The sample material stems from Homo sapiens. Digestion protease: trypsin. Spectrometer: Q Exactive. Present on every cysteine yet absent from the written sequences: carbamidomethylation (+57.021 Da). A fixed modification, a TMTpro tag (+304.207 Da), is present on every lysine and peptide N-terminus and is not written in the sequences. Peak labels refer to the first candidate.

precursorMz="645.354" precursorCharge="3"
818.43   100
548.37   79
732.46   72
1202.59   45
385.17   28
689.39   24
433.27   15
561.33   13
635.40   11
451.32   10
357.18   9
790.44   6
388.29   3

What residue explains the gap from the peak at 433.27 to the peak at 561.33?
Gap 128.06: glutamine (Q), residue mass 128.06.

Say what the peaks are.
818.43 [b4], 548.37 [y2], 732.46 [y4], 1202.59 [b8], 385.17 [internal EPTG], 689.39 [b3], 433.27 [b1], 561.33 [b2], 635.40 [y3], 451.32 [y1], 790.44 [a4]

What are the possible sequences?
#1 QQQEPTGEPSPK - confident

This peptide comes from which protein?
High mobility group protein HMGI-C (HMGA2, P52926), residues 35 to 46.

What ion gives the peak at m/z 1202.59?
Ion: b8. m/z: 1202.59. Corresponds to the first 8 residues (QQQEPTGE), charge 1+.